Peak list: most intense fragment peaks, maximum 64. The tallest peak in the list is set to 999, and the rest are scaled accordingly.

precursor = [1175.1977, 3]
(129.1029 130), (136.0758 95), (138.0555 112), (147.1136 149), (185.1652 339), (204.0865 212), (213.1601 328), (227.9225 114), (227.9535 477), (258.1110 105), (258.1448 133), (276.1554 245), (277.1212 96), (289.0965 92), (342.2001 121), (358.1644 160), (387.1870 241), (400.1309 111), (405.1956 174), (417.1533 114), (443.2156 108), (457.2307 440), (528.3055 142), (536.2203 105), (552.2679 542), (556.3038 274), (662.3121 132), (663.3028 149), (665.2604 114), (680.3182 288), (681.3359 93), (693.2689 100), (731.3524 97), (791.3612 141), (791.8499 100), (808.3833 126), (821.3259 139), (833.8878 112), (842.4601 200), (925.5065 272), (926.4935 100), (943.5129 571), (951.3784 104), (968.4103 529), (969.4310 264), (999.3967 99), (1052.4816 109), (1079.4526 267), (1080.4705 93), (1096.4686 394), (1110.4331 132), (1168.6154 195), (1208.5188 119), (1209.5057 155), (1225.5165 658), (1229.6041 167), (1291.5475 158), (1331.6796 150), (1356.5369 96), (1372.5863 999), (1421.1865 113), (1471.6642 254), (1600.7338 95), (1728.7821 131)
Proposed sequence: VLEDVGKTTPQYM(+15.99)EGMEQVFEQC(+57.02)QQFEEK, about even, 50% / VLEDVGKTTPQYMEGM(+15.99)EQVFEQC(+57.02)QQFEEK, about even, 45%
These differ only in where the modification sits.
Source protein: Protein kinase C and casein kinase substrate in neurons protein 1 (Pacsin1, Q61644)
Protein's organism: Mus musculus
Precursor neutral mass: 3522.571 Da
Interpreted peaks (best match): 147.1136 [y1]; 276.1554 [y2]; 405.1956 [y3]; 552.2679 [y4]; 680.3182 [y5]; 808.3833 [y6]; 968.4103 [y7]; 1096.4686 [y8]; 1225.5165 [y9]; 1372.5863 [y10]; 1471.6642 [y11]; 1728.7821 [y13]; 213.1601 [b2]; 342.2001 [b3]; 457.2307 [b4]; 556.3038 [b5]; 842.4601 [b8]; 943.5129 [b9]; 1168.6154 [b11]; 1331.6796 [b12]; 129.1029 [y1-H2O]; 258.1448 [y2-H2O]; 387.1870 [y3-H2O]; 662.3121 [y5-H2O]; 663.3028 [y5-NH3]; 791.3612 [y6-NH3]; 951.3784 [y7-NH3]; 1079.4526 [y8-NH3]; 791.8499 [y12-NH3++]; 925.5065 [b9-H2O]; 926.4935 [b9-NH3]; 731.3524 [b13-NH3++]; 185.1652 [a2]; 528.3055 [a5]; 258.1110 [int EQ]; 289.0965 [int QC(+57.02)]; 417.1533 [int QC(+57.02)Q]; 536.2203 [int PQYM(+15.99)]; 665.2604 [int PQYM(+15.99)E]; 136.0758 [immonium Y]

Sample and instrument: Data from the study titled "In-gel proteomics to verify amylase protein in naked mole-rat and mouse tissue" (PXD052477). The study's record names Mus musculus and Heterocephalus glaber. Sample details: extract: in-gel tryptic digest. Digest: trypsin. Instrument: Orbitrap Exploris 480 (fragmentation by HCD).